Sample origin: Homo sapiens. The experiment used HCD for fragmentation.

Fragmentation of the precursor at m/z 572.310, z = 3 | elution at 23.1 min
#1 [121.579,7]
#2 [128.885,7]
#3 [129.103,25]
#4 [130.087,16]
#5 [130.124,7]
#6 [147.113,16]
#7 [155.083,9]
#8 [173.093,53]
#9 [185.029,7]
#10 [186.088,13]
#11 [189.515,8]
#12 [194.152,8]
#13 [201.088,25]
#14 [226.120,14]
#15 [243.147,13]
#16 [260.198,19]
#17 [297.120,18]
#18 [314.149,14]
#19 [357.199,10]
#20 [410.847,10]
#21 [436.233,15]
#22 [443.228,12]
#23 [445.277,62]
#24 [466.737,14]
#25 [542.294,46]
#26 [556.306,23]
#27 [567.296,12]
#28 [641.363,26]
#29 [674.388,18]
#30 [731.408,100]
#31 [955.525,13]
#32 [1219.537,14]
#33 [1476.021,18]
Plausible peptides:
* AENKVVANGTGTQGQLK (confidence 99%)
Explained intensity: 78%
Backbone bonds with an ion: 9 of 16
From protein: Beta-glucuronidase (GUSB, P08236)
Precursor neutral mass: 1713.908 Da
Stretches of unproven order: A1-E2, N3-K4, A7-T10, T12-Q13, G14-Q15
Matched peaks: [(129.10, "y1-H2O"), (130.09, "y1-NH3"), (147.11, "y1"), (173.09, "a2"), (186.09, "int AN"), (201.09, "b2"), (243.15, "int NK"), (260.20, "y2"), (297.12, "b3-H2O"), (314.15, "int QGQ"), (357.20, "y7-H2O++"), (436.23, "y9-H2O++"), (443.23, "b4"), (445.28, "y4"), (542.29, "b5"), (556.31, "y5-NH3"), (641.36, "b6"), (674.39, "y6"), (731.41, "y7")]